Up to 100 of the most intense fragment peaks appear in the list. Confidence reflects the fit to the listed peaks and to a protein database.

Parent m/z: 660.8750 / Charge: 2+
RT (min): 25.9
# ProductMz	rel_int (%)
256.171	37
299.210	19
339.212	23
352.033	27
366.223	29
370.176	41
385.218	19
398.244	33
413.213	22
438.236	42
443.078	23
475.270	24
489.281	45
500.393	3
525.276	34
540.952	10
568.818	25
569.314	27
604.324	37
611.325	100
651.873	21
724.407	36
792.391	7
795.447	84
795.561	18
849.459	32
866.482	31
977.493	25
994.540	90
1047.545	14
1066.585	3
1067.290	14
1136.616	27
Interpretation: LAAAQAALHEAVR [firm]
Share of listed intensity explained: 50%
Cleavages seen: 8 of 12
Protein: Uncharacterized protein (CHLRE_18g749797v5, A0A2K3CNK3)
Location: 262-274
Protein's organism: Chlamydomonas reinhardtii
Measured neutral mass: 1319.735 Da
Order not shown by the fragments: H9-A11, V12-R13
Ions assigned:
- y5, 611.325
- y6, 724.407
- y7, 795.447
- y8, 866.482
- y9, 994.540
- y11, 1136.616
- y12++, 604.324
- b11, 1047.545
- y8-NH3, 849.459
- b5-NH3, 438.236
- p-H2O++, 651.873

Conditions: In terms of species, the sample is from Chlamydomonas reinhardtii. Digestion protease: trypsin. The instrument used was Q Exactive.